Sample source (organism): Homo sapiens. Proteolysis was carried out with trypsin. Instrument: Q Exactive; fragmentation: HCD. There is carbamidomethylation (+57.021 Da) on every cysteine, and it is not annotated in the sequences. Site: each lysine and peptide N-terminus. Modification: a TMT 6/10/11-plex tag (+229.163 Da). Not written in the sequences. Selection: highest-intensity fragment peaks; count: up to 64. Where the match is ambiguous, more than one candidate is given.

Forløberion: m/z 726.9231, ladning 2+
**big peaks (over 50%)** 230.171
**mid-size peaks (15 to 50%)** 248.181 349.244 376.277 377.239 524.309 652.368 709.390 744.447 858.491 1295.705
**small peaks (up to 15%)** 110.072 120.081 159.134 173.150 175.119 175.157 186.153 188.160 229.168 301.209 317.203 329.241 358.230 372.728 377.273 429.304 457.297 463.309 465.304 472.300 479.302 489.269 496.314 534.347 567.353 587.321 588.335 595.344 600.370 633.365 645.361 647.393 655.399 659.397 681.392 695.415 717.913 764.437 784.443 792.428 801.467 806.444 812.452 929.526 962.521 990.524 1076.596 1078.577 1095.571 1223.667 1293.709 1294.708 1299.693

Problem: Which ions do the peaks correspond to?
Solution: 230.171 whole tag | 377.239 b1 | 744.447 y5 | 524.309 b2 | 709.390 b5 | 376.277 y1 | 858.491 y7 | 349.244 a1 | 652.368 b4 | 647.393 y4 | 595.344 b3 | 929.526 y8 | 496.314 a2 | 801.467 y6 | 463.309 y2 | 1076.596 y9 | 567.353 a3 | 120.081 imm F | 681.392 a5 | 534.347 y3 | 990.524 b8 | 372.728 y5^2+ | 806.444 b6 | 784.443 y6-NH3 | 717.913 precursor-H2O^2+

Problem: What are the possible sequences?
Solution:
  FFAGGPP(+15.99)ASK [probable, 90%]

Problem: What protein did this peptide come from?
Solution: Matrix-remodeling-associated protein 5 (MXRA5, Q9NR99), residues 1836 to 1845.

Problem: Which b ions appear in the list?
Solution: b1, b2, b3, b4, b5, b6 and b8.

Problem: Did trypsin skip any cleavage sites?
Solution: There are none.

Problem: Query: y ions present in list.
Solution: y1, y2, y3, y4, y5, y6, y7, y8 and y9.